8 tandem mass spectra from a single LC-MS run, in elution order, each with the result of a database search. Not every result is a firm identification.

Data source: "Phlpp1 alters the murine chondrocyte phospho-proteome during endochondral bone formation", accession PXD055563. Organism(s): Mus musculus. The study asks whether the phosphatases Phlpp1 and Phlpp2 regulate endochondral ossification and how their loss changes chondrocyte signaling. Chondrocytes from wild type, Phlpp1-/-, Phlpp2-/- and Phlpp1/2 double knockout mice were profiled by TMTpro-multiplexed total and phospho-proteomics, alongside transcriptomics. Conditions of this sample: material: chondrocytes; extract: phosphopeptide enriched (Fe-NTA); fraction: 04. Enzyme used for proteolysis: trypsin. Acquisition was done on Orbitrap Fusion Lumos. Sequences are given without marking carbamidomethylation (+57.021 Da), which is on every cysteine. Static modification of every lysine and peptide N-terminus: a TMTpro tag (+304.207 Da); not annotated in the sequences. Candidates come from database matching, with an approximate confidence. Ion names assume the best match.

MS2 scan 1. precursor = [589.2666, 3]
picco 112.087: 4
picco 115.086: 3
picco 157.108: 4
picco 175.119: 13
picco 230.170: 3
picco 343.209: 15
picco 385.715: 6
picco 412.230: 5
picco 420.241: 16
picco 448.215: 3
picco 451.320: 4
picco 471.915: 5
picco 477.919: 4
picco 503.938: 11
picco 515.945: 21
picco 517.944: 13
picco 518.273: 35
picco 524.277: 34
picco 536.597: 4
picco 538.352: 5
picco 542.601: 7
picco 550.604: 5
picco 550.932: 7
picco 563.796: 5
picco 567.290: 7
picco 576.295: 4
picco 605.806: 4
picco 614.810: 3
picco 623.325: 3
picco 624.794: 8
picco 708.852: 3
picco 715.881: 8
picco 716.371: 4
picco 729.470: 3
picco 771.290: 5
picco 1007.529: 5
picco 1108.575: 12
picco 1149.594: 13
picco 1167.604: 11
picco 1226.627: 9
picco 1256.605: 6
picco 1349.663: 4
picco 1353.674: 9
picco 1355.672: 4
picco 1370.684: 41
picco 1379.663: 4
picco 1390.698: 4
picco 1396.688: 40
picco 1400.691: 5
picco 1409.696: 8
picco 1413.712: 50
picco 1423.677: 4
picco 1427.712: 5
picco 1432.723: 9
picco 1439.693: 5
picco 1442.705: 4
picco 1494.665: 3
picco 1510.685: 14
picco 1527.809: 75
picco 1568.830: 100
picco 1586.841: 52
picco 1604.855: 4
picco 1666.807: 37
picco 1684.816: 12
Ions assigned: 175.119 (y1 +R); 343.209 (y3 +PA); 420.241 (b1 +D); 385.715 (b4^2+ +GHR); 157.108 (y1-H2O); 412.230 (y4-H3PO4); 624.794 (y10-H3PO4^2+); 112.087 (immonium R-NH3)
Top candidate: DGHRY[+79.9663]SRS[+79.9663]PAR
Est. probability: 50%
Close rivals: DGHRYS[+79.9663]RS[+79.9663]PAR (35%); none of these (15%)
Measured neutral mass: 1764.778 Da

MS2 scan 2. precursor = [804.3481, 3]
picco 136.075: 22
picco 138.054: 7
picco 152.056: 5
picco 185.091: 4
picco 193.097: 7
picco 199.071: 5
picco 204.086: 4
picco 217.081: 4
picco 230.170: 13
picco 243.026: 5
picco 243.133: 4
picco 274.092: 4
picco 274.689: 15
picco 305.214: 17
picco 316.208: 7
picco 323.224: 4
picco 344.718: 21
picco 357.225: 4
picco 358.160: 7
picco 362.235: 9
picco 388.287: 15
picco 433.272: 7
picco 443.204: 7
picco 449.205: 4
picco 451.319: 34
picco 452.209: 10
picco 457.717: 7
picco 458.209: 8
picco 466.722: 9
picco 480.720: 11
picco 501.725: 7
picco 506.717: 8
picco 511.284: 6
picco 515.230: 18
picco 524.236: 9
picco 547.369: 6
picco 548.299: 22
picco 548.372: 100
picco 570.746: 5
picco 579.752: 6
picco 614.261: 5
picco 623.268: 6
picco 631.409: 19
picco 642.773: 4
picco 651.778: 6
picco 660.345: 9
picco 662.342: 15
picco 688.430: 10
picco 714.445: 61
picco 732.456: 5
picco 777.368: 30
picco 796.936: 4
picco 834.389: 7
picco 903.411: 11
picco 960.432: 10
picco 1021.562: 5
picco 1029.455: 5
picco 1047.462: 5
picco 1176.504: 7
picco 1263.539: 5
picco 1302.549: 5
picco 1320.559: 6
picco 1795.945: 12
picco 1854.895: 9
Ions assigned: 451.319 (y1 +K); 548.372 (y2 +P); 274.689 (y2^2+); 362.235 (b1 +G); 433.272 (b2 +A); 548.299 (b3 +D); 662.342 (b4 +N); 777.368 (b5 +D); 834.389 (b6 +G); 631.409 (y3-H3PO4); 316.208 (y3-H3PO4^2+); 732.456 (y4-H3PO4); 903.411 (b7-H3PO4); 960.432 (b8-H3PO4); 1047.462 (b9-H3PO4); 1176.504 (b10-H3PO4); 1263.539 (b11-H3PO4); 1320.559 (b12-H3PO4); 199.071 (internal-SE-H2O); 217.081 (internal-SE); 136.075 (immonium Y); 305.214 (tag ion)
Top candidate: GADNDGS[+79.9663]GSESGYTT[+79.9663]PK
Est. probability: 98%
Calculated mass: 2410.0224 Da
Precursor error: +0.0 ppm
Measured neutral mass: 2410.022 Da

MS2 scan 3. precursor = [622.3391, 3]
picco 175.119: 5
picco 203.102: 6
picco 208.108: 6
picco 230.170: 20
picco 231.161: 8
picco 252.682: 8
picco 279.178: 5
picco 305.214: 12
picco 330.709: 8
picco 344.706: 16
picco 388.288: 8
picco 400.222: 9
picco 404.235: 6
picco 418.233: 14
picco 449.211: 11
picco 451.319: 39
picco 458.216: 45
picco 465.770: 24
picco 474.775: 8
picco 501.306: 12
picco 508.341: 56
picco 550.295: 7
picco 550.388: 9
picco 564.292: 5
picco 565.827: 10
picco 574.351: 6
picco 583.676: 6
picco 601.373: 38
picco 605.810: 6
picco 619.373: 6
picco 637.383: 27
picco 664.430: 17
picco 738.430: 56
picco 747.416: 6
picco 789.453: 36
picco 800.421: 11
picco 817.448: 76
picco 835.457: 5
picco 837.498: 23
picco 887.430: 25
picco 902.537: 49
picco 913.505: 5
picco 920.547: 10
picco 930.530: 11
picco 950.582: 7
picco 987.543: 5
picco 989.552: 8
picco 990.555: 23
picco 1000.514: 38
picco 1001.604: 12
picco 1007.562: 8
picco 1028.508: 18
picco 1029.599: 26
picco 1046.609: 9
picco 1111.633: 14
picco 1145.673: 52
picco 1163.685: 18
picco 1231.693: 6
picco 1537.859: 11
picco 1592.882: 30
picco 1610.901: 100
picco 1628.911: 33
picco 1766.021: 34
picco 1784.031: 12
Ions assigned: 451.319 (y1 +K); 508.341 (y2 +G); 637.383 (y3 +E); 738.430 (y4 +T); 837.498 (y5 +V); 950.582 (y6 +I); 231.161 (b1^2+ +R); 458.216 (b5^2+); 1028.508 (b6 +I); 564.292 (b7^2+ +V); 619.373 (y3-H2O); 601.373 (b3-H3PO4); 344.706 (b4-H3PO4^2+); 817.448 (b5-H3PO4); 449.211 (b5-H2O^2+); 930.530 (b6-H3PO4); 465.770 (b6-H3PO4^2+); 1029.599 (b7-H3PO4); 565.827 (b8-H3PO4^2+); 605.810 (b8-H2O^2+); 1000.514 (a6); 305.214 (tag ion)
Top candidate: RAS[+79.9663]SEIVTEGK
Est. probability: 90%
Close rivals: RASS[+79.9663]EIVTEGK (10%)
Calculated mass: 1863.9952 Da
Precursor error: +0.1 ppm
Measured neutral mass: 1863.995 Da

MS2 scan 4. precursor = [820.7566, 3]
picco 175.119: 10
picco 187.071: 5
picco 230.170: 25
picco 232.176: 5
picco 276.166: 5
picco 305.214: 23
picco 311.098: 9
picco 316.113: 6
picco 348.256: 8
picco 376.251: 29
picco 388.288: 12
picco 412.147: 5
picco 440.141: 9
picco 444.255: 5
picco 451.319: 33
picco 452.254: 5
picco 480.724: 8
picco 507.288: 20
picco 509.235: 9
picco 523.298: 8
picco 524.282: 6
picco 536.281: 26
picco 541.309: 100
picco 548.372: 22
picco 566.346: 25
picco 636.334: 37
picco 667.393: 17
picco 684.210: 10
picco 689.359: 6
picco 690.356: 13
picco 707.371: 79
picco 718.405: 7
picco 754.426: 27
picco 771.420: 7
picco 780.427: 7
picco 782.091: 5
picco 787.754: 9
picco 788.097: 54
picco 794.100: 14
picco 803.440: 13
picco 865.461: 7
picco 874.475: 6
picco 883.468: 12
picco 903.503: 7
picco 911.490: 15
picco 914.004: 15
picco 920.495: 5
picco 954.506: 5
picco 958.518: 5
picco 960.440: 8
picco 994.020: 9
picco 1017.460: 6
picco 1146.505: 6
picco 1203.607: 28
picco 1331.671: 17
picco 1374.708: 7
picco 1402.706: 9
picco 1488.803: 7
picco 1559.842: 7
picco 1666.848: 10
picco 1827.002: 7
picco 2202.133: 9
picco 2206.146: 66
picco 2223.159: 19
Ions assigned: 175.119 (y1 +R); 276.166 (y2 +T); 444.255 (y4 +PA); 541.309 (y5 +P); 376.251 (b1 +A); 536.281 (b2 +C); 690.356 (b4 +PG); 803.440 (b5 +L); 874.475 (b6 +A); 523.298 (y5-H2O); 524.282 (y5-NH3); 1488.803 (y13-H3PO4); 1559.842 (y14-H3PO4); 780.427 (y14-H3PO4^2+); 1827.002 (y17-H3PO4); 914.004 (y17-H3PO4^2+); 994.020 (y18-H3PO4^2+); 911.490 (b14-H3PO4^2+); 348.256 (a1); 788.097 (p-H3PO4^3+); 305.214 (tag ion)
Top candidate: ACPGLAGSASGSKS[+79.9663]PPATR
Est. probability: 85%
Close rivals: ACPGLAGS[+79.9663]ASGSKSPPATR (5%)
Calculated mass: 2459.2489 Da
Precursor error: -0.4 ppm
Measured neutral mass: 2459.248 Da

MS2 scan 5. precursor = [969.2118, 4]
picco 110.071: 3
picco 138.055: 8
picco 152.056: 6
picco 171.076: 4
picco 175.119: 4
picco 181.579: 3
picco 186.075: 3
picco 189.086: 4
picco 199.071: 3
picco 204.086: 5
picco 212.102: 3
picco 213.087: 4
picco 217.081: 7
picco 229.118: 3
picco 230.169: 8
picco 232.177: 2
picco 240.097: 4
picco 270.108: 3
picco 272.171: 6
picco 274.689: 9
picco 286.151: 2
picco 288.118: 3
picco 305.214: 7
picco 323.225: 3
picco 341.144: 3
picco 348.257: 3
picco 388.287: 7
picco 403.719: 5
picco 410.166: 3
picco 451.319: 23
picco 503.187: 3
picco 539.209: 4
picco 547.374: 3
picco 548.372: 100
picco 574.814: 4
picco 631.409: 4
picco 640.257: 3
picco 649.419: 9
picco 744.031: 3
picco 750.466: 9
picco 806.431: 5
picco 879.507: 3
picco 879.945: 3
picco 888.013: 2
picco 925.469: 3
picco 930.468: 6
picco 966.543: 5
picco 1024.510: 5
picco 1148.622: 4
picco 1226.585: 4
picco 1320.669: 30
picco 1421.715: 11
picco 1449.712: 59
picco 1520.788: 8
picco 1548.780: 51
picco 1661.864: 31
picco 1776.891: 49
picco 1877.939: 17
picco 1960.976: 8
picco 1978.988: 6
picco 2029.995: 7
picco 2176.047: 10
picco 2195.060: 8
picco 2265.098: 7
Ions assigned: 451.319 (y1 +K); 548.372 (y2 +P); 274.689 (y2^2+); 649.419 (y3 +T); 750.466 (y4 +T); 879.507 (y5 +E); 966.543 (y6 +S); 806.431 (b4); 403.719 (b4^2+); 1148.622 (b7 +LTQ); 574.814 (b7^2+); 1320.669 (b9 +GD); 1449.712 (b10 +E); 1548.780 (b11 +V); 1661.864 (b12 +I); 1776.891 (b13 +D); 1877.939 (b14 +T); 1978.988 (b15 +T); 2195.060 (b17 +SE); 1226.585 (b20^2+ +AGE); 631.409 (y3-H2O); 879.945 (b13-H2O^2+); 930.468 (b14-H2O^2+); 1960.976 (b15-H2O); 1024.510 (b16-H2O^2+); 1421.715 (a10); 1520.788 (a11); 171.076 (internal-TS-H2O); 189.086 (internal-TS); 199.071 (internal-TD-H2O); 217.081 (internal-TD); 229.118 (internal-DL); 270.108 (internal-SEA-H2O); 288.118 (internal-SEA); 305.214 (tag ion)
Top candidate: ERTDLTQGDEVIDTTSEAGETS[+79.9663]STSETTPK
Est. probability: 30%
Close rivals: ERTDLTQGDEVIDTTSEAGETSS[+79.9663]TSETTPK (30%); ERTDLTQGDEVIDTTSEAGET[+79.9663]SSTSETTPK (15%); ERTDLTQGDEVIDTTSEAGETSST[+79.9663]SETTPK (10%)
Measured neutral mass: 3872.818 Da

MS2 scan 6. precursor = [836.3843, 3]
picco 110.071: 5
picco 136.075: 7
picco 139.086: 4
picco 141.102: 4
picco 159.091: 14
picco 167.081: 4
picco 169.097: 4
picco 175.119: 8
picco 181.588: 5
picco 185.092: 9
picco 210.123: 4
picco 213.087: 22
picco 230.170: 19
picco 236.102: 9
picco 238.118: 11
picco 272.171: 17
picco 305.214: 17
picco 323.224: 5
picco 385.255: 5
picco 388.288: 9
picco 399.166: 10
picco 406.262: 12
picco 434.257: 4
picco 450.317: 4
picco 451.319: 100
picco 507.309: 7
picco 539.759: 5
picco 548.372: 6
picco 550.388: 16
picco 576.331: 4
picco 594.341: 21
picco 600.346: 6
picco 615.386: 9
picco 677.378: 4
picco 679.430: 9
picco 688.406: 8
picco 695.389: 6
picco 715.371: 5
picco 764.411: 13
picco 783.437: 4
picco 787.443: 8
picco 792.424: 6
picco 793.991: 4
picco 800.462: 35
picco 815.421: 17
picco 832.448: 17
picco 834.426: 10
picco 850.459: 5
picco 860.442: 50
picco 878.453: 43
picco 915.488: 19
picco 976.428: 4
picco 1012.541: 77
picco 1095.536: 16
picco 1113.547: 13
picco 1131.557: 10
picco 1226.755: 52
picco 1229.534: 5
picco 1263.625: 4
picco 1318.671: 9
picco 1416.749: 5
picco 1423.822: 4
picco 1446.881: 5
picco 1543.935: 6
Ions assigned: 451.319 (y1 +K); 800.462 (y3 +WY); 915.488 (y4 +D); 1012.541 (y5 +P); 406.262 (b1 +T); 507.309 (b2 +T); 594.341 (b3 +S); 695.389 (b4 +T); 976.428 (b6 +S[+79.9663]N); 783.437 (y3-NH3); 576.331 (b3-H2O); 677.378 (b4-H2O); 764.411 (b5-H3PO4); 878.453 (b6-H3PO4); 1229.534 (b9-H3PO4); 141.102 (internal-PA-CO); 167.081 (internal-PS-H2O); 169.097 (internal-PA); 185.092 (internal-PS); 213.087 (internal-PD); 399.166 (internal-PDW); 136.075 (immonium Y); 159.091 (immonium W); 305.214 (tag ion)
Top candidate: TTSTS[+79.9663]NPSS[+79.9663]PAPDWYK
Est. probability: 75%
Close rivals: TTSTS[+79.9663]NPS[+79.9663]SPAPDWYK (20%)
Measured neutral mass: 2506.131 Da

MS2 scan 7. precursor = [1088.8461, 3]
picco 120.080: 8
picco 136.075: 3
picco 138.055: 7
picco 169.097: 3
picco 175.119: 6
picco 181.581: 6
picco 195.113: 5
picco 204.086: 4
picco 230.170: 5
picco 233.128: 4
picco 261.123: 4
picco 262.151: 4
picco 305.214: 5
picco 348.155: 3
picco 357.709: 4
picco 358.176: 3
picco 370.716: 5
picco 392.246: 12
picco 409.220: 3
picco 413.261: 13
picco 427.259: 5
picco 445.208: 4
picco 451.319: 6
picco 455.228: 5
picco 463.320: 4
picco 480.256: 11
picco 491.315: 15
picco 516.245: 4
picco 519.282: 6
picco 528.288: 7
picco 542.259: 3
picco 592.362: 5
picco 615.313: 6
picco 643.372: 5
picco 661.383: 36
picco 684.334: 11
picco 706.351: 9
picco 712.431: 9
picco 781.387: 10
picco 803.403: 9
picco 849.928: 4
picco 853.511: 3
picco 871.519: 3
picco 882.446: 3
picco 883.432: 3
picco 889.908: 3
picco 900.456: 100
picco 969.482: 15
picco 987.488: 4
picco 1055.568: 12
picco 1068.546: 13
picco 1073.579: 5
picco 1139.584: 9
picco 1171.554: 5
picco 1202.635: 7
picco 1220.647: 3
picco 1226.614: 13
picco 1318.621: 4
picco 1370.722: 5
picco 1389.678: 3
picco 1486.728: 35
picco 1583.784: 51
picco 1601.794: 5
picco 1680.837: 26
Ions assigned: 175.119 (y1 +R); 262.151 (y2 +S); 409.220 (y3 +F); 480.256 (y4 +A); 706.351 (y6 +PE); 803.403 (y7 +P); 900.456 (y8 +P); 889.908 (y16^2+); 392.246 (b1 +S); 491.315 (b2 +V); 592.362 (b3 +T); 1171.554 (b8); 1318.621 (b9 +F); 882.446 (y8-H2O); 883.432 (y8-NH3); 1068.546 (y10-H3PO4); 1139.584 (y11-H3PO4); 1226.614 (y12-H3PO4); 1389.678 (y13-H3PO4); 661.383 (b4-H3PO4); 871.519 (b6-H3PO4); 1073.579 (b8-H3PO4); 1220.647 (b9-H3PO4); 463.320 (a2); 169.097 (internal-PA); 195.113 (internal-PP); 233.128 (internal-PY-CO); 261.123 (internal-PY); 348.155 (internal-PYS); 358.176 (internal-PPY); 445.208 (internal-PPYS); 455.228 (internal-PPPY); 516.245 (internal-PPYSA); 542.259 (internal-PPPYS); 615.313 (internal-PPYSAV); 120.080 (immonium F); 136.075 (immonium Y); 305.214 (tag ion)
Top candidate: SVTS[+79.9663]PISDFPAPPPYSAVS[+79.9663]PPPEAFSR
Est. probability: 75%
Close rivals: SVTSPIS[+79.9663]DFPAPPPYSAVS[+79.9663]PPPEAFSR (20%)
Measured neutral mass: 3263.516 Da

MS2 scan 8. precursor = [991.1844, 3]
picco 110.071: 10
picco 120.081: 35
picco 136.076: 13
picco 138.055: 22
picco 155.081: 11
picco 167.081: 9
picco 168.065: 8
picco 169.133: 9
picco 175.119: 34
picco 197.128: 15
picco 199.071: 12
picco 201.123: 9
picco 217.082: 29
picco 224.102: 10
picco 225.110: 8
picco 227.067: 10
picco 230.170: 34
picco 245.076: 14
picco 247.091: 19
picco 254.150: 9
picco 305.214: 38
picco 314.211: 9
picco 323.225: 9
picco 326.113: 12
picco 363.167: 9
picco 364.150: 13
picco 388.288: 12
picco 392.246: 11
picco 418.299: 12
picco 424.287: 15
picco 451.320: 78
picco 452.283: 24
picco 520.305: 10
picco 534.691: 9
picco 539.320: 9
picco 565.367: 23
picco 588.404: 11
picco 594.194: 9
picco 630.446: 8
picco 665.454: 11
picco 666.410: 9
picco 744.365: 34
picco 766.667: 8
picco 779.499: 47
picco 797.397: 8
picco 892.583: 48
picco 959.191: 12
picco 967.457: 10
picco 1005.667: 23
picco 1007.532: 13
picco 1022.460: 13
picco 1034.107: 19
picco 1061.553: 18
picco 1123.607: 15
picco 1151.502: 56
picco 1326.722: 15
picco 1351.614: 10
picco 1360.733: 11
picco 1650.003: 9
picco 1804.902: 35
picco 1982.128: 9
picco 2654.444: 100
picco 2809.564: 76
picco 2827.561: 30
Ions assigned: 175.119 (y1 +R); 452.283 (b1 +F); 565.367 (b2 +I); 666.410 (b3 +T); 779.499 (b4 +L); 892.583 (b5 +L); 1005.667 (b6 +L); 744.365 (y7-CH4SO); 424.287 (a1); 120.081 (immonium F); 305.214 (tag ion)
Top candidate: FITLLLPGGAQTAVRPGS[+79.9663]PSTSNM[+15.9949]R
Est. probability: 35%
Close rivals: FITLLLPGGAQTAVRPGSPS[+79.9663]TSNM[+15.9949]R (20%); FITLLLPGGAQTAVRPGSPSTS[+79.9663]NM[+15.9949]R (20%); FITLLLPGGAQTAVRPGSPST[+79.9663]SNM[+15.9949]R (10%); none of these (15%)
Measured neutral mass: 2970.531 Da